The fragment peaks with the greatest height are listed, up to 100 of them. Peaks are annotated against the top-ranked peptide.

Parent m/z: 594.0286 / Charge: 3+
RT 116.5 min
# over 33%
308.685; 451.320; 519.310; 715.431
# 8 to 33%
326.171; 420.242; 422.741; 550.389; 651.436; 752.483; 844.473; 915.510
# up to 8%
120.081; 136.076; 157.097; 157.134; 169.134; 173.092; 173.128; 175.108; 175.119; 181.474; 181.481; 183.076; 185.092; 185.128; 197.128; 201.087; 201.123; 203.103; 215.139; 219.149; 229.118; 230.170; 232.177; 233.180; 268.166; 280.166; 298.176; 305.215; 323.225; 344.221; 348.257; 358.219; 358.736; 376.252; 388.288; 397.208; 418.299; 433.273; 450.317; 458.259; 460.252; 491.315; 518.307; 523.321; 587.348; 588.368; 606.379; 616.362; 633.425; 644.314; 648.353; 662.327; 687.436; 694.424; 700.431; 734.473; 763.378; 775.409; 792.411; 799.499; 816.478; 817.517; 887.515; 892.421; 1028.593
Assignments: 451.320 y1; 550.389 y2; 651.436 y3; 752.483 y4; 420.242 b1; 519.310 b2; 616.362 b3; 715.431 b4; 844.473 b5; 915.510 b6; 1028.593 b7; 633.425 y3-H2O; 734.473 y4-H2O; 491.315 a2; 588.368 a3; 687.436 a4; 816.478 a5; 887.515 a6; 157.134 int AL-CO; 169.134 int VP-CO; 173.092 int EA-CO; 173.128 int TV-CO; 175.108 int TT-CO; 183.076 int EA-H2O; 185.092 int TT-H2O; 185.128 int AL; 197.128 int VP; 201.087 int EA; 201.123 int TV; 203.103 int TT; 215.139 int LT; 229.118 int VE; 326.171 int PVE; 397.208 int PVEA; 305.215 cleaved tag
Peptide call: (tmtpro)-DVPVEALTTVK(tmtpro), probability 99%
Modifications: a TMTpro tag on the N-terminus and a TMTpro tag on K11; Formula: C68[13C]14H140N14[15N]4O24; Theoretical neutral mass: 1779.0639 Da; Matched intensity: 76%; Bonds covered: 10 of 10; Neutral mass: 1779.064 Da

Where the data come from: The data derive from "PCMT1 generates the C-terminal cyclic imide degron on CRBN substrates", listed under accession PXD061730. Organisms in this study: Homo sapiens and Mus musculus. Recorded for this sample: run type: fraction series; material: hippocampus; tmt channels: wild type and Crbn knockout mice (4 each); fraction: 7. Proteolysis: trypsin. Spectra were acquired by HCD fragmentation; the instrument was Orbitrap Eclipse.